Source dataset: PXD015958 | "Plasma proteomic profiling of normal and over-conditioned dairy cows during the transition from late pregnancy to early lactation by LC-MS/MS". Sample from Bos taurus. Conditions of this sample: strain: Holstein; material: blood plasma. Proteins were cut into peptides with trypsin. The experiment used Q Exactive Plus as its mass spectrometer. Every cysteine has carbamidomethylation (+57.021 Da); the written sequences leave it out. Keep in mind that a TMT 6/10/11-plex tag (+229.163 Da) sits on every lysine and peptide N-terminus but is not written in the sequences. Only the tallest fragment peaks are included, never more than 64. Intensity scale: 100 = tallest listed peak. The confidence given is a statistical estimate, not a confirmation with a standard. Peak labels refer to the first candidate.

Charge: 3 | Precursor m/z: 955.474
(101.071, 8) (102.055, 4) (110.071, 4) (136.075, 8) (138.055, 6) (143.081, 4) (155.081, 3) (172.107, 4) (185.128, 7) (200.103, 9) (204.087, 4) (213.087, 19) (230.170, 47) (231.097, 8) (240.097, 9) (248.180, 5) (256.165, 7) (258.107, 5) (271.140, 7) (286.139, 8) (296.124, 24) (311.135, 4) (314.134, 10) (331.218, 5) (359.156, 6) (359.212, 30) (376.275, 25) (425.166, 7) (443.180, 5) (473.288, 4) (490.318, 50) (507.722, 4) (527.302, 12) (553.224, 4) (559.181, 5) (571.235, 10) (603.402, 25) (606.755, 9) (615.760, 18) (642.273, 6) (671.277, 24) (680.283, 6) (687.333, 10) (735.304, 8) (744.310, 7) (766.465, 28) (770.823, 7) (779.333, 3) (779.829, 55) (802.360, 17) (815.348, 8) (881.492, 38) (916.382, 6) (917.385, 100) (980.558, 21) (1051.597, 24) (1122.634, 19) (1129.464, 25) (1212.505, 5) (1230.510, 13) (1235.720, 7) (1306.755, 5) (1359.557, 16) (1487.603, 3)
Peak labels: 101.071 -> imm Q; 102.055 -> imm E; 136.075 -> imm Y; 143.081 -> internal AA; 172.107 -> internal QA-CO; 185.128 -> internal AL; 200.103 -> internal QA; 213.087 -> internal DP; 230.170 -> tag ion; 231.097 -> internal TE; 240.097 -> internal EQ-H2O; 256.165 -> internal AAL; 258.107 -> internal EQ; 271.140 -> internal QAA; 286.139 -> internal AVD; 296.124 -> internal PDT-H2O; 314.134 -> internal PDT; 331.218 -> a1; 359.156 -> internal TEQ; 359.212 -> b1; 376.275 -> y1; 443.180 -> internal PDTE; 473.288 -> y2-NH3; 490.318 -> y2; 527.302 -> b3; 559.181 -> internal PACDD; 571.235 -> internal PDTEQ; 603.402 -> y3; 642.273 -> internal PDTEQA; 687.333 -> b4; 766.465 -> y4; 802.360 -> b5; 881.492 -> y5; 917.385 -> b6; 980.558 -> y6; 1051.597 -> y7; 1122.634 -> y8; 1129.464 -> b8; 1212.505 -> b9-H2O; 1230.510 -> b9; 1235.720 -> y9; 1306.755 -> y10; 1359.557 -> b10; 1487.603 -> b11
Shortlist:
1) EPACDDPDTEQAALAAVDYINK [very strong]
Mods: only the fixed ones
Chemical formula: C117[13C]8H196N28[15N]2O44S
Explained intensity: 79%
Bond coverage: 19 of 21
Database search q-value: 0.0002
Taxon: Bos taurus